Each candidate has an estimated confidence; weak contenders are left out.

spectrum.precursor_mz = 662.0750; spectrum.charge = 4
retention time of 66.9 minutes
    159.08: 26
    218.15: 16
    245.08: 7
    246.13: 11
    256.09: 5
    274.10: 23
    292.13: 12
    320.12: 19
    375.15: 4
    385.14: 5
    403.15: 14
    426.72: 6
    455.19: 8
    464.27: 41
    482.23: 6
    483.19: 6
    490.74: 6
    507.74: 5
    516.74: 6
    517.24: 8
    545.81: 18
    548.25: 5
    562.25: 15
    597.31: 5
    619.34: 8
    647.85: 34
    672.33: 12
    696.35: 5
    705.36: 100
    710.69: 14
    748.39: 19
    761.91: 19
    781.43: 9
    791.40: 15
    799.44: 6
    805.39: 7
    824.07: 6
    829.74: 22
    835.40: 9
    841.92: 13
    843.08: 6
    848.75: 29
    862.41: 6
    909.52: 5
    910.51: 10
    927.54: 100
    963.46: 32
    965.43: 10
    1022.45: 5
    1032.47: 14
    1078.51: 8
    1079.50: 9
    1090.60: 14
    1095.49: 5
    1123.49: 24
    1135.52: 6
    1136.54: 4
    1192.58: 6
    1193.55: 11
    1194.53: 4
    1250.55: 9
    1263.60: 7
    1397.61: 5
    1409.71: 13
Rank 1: TGDEIRYQC(cam)IN(deam)GFYPATRGNIAK
Probability: 0.99
Alternative assignments: none found
Modifications: carbamidomethylation on C9 and deamidation on N11
Formula: C115H177N33O37S
Monoisotopic mass: 2644.2704 Da
Precursor mass error: +0.2 ppm
Matched intensity: 78%
Bond coverage: 15 of 22
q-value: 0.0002
Precursor neutral mass: 2644.271 Da
Fragment annotation: 218.15 y2+, 927.54 y9+, 464.27 y9++, 1090.60 y10+, 545.81 y10++, 619.34 y11++, 647.85 y12++, 705.36 y13++, 761.91 y14++, 841.92 y15++, 710.69 y18+++, 748.39 y19+++, 791.40 y20+++, 829.74 y21+++, 848.75 y22+++, 159.08 b2+, 274.10 b3+, 403.15 b4+, 672.33 b6+, 835.40 b7+, 963.46 b8+, 482.23 b8++, 1123.49 b9+, 562.25 b9++, 909.52 y9-H2O+, 910.51 y9-NH3+, 696.35 y13-H2O++, 256.09 b3-H2O+, 385.14 b4-H2O+, 375.15 a4+, 1095.49 a9+, 245.08 internal DE, 292.13 internal YQ, 320.12 internal N(deam)GF, 483.19 internal N(deam)GFY, 597.31 internal PATRGN

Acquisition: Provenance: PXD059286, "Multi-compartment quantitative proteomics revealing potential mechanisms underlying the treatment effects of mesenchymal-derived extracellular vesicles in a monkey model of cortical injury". The material is from Macaca mulatta. Conditions of this sample: material: depleted plasma; health: cortical injury of primary motor cortex; time: 14 days after injury (before second infusion). The digest was prepared with trypsin. How were the spectra acquired? On Orbitrap Fusion Lumos, using HCD.